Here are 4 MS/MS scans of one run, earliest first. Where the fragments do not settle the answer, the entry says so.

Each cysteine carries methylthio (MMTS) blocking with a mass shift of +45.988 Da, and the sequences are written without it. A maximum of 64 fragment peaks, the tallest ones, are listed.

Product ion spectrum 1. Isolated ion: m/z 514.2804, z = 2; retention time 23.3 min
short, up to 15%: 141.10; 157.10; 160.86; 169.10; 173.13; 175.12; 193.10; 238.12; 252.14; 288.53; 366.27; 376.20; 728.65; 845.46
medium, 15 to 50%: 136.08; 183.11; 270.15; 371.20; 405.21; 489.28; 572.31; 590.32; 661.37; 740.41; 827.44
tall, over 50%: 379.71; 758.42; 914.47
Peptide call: unknown

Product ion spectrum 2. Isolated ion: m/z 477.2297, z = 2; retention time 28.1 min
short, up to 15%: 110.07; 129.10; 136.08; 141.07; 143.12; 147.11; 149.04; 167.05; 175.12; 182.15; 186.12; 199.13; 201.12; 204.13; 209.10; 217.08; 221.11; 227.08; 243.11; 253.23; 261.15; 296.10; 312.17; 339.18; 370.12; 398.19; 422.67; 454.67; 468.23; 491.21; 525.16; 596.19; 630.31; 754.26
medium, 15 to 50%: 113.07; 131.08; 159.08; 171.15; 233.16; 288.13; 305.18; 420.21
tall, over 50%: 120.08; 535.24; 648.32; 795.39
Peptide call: GTFLDDTGK
P(correct): 90%
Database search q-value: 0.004
Matched peaks: 120.08 -> imm. F | 129.10 -> y1-H2O | 131.08 -> a2 | 141.07 -> b2-H2O | 147.11 -> y1 | 159.08 -> b2 | 186.12 -> y2-H2O | 204.13 -> y2 | 217.08 -> internal DT | 288.13 -> b3-H2O | 305.18 -> y3 | 398.19 -> y7 2+ | 420.21 -> y4 | 468.23 -> precursor-H2O 2+ | 491.21 -> internal FLDD | 535.24 -> y5 | 630.31 -> y6-H2O | 648.32 -> y6 | 795.39 -> y7

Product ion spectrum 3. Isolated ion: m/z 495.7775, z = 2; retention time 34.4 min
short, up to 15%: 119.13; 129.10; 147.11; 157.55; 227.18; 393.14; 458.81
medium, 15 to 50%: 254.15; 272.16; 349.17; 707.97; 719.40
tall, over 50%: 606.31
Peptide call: ASLISAVSDK
P(correct): 90%
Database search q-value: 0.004
Matched peaks: 129.10 -> y1-H2O | 147.11 -> y1 | 227.18 -> internal LI | 254.15 -> b3-H2O | 272.16 -> b3 | 349.17 -> y3 | 606.31 -> y6 | 719.40 -> y7

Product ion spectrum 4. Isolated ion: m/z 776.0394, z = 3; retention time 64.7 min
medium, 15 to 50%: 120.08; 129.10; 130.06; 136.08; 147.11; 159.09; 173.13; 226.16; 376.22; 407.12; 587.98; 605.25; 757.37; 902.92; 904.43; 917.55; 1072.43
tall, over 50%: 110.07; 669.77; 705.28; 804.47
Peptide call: KGDTFSCMVGHEALPLAFTQK
P(correct): 90%
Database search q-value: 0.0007
Matched peaks: 110.07 -> imm. H | 120.08 -> imm. F | 147.11 -> y1 | 376.22 -> y3 | 605.25 -> b11 2+ | 669.77 -> b12 2+ | 705.28 -> b13 2+ | 804.47 -> y7 | 917.55 -> y8 | 1072.43 -> b10

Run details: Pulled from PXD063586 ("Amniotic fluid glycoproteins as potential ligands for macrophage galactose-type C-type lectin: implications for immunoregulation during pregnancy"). The sample material stems from Homo sapiens. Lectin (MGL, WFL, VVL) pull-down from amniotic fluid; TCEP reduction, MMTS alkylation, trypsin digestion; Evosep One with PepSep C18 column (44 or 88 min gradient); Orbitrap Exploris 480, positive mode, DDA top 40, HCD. The sample: material: amniotic fluid. enzyme=trypsin. Mass spectrometer used: Orbitrap Exploris 480.